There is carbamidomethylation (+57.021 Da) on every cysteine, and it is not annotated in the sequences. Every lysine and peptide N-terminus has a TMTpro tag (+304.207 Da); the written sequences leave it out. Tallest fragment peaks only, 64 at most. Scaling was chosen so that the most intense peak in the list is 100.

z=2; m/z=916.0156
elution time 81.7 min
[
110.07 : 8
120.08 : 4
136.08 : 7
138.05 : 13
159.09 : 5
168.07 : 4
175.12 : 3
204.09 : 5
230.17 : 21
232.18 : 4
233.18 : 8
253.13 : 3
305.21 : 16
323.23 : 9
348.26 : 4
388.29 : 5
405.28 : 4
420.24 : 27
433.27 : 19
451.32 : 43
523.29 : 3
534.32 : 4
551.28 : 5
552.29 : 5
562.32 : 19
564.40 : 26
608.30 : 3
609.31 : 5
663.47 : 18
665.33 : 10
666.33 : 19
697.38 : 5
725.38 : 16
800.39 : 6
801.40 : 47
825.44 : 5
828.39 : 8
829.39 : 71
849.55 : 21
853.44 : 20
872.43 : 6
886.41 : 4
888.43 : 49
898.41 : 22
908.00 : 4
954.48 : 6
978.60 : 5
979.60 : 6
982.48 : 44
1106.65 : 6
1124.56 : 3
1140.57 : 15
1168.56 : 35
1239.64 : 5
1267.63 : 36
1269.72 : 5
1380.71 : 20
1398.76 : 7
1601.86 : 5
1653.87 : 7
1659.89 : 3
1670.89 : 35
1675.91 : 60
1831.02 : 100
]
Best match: QEYQEWVIK 99%
Elemental formula: C73[13C]14H133N15[15N]4O23
Monoisotopic mass: 1830.0173 Da
Mass error: -0.3 ppm
Bonds covered: 8 of 8
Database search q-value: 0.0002
Observed mass: 1830.017 Da
Stretches of unproven order: none
Identified fragments: Y immonium at 136.08, W immonium at 159.09, cleaved tag at 305.21, a1 at 405.28, b1 at 433.27, y1 at 451.32, a2 at 534.32, b2 at 562.32, y2 at 564.40, y3 at 663.47, a3 at 697.38, b3 at 725.38, a4 at 825.44, y4 at 849.55, b4 at 853.44, a5 at 954.48, y5 at 978.60, y5 13C at 979.60, b5 at 982.48, y6 at 1106.65, a6 at 1140.57, b6 at 1168.56, a7 at 1239.64, b7 at 1267.63, y7 at 1269.72, b8 at 1380.71, y8 at 1398.76, precursor at 1831.02

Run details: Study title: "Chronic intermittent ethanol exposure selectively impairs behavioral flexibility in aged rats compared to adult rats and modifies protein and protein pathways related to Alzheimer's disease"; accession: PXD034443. Taxon: Rattus norvegicus. The sample: material: hippocampus; time: young adult (8 weeks old at start); tmt mix: ethanol gavage and water gavage rats; fraction: 1. Enzyme: trypsin. Tandem mass spectra were obtained on Q Exactive HF.